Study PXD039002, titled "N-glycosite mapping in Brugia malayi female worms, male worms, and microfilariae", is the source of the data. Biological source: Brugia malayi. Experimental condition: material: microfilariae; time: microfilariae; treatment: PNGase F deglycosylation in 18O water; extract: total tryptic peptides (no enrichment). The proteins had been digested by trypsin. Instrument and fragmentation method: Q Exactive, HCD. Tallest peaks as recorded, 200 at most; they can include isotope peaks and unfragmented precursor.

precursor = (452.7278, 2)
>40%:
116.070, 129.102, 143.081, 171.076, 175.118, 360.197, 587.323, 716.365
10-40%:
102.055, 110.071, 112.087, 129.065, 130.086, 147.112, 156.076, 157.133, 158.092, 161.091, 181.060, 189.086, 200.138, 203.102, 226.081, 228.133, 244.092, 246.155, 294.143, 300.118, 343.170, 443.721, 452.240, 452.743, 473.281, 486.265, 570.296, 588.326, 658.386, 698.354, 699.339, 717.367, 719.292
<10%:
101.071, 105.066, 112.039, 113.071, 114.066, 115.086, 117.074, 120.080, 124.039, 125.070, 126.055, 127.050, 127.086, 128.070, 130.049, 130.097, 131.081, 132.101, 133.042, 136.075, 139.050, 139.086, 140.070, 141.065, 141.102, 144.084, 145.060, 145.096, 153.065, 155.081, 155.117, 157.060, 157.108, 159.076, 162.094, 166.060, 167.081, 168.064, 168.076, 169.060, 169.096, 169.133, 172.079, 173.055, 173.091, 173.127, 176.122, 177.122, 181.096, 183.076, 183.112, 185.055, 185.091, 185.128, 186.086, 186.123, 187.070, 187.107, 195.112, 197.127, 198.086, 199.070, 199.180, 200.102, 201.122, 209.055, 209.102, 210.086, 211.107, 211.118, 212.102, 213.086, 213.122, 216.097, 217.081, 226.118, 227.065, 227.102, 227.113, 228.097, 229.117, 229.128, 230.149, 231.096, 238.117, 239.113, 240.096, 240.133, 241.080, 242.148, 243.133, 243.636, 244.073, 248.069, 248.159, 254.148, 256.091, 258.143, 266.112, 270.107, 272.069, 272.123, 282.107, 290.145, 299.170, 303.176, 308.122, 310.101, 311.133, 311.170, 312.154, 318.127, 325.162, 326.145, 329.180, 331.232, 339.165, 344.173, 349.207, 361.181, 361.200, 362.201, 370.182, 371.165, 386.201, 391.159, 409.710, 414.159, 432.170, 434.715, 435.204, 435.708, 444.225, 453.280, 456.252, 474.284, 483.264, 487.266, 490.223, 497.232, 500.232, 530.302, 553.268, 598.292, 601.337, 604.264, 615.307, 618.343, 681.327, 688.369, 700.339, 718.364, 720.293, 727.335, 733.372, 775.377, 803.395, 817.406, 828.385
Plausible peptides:
- STENINAR 99%
Precursor mass error: +0.0 ppm
Protein match: Large ribosomal subunit protein eL30 (bma-rpl-30, A0A4E9EXJ4)
Position in protein: 61-68
Observed mass: 903.441 Da
Peak labels: 102.055 [imm(E)]; 112.087 [imm(R-NH3)]; 157.108 [y(1)-H2O]; 158.092 [y(1)-NH3]; 161.091 [a(2)]; 162.094 [a(2) iso1]; 171.076 [b(2)-H2O]; 172.079 [b(2)-H2O iso1]; 175.118 [y(1)]; 176.122 [y(1) iso1]; 186.086 [internal NA]; 189.086 [b(2)]; 200.138 [internal NI-CO]; 203.102 [internal TE-CO]; 213.086 [internal TE-H2O]; 216.097 [internal EN-CO]; 226.081 [internal EN-H2O]; 228.133 [internal NI]; 229.128 [y(2)-NH3]; 231.096 [internal TE]; 244.092 [internal EN]; 246.155 [y(2)]; 299.170 [internal INA]; 300.118 [b(3)-H2O]; 318.127 [b(3)]; 343.170 [y(3)-NH3]; 344.173 [y(3)-NH3 iso1]; 360.197 [y(3)]; 361.200 [y(3) iso1]; 362.201 [y(3) iso2]; 414.159 [b(4)-H2O]; 432.170 [b(4)]; 443.721 [precursor-H2O^2]; 444.225 [precursor-H2O^2 iso1]; 456.252 [y(4)-NH3]; 473.281 [y(4)]; 474.284 [y(4) iso1]; 570.296 [y(5)-NH3]; 587.323 [y(5)]; 588.326 [y(5) iso1]; 698.354 [y(6)-H2O]; 699.339 [y(6)-NH3]; 700.339 [y(6)-NH3 iso1]; 716.365 [y(6)]; 717.367 [y(6) iso1]; 718.364 [y(6) iso2]; 817.406 [y(7)]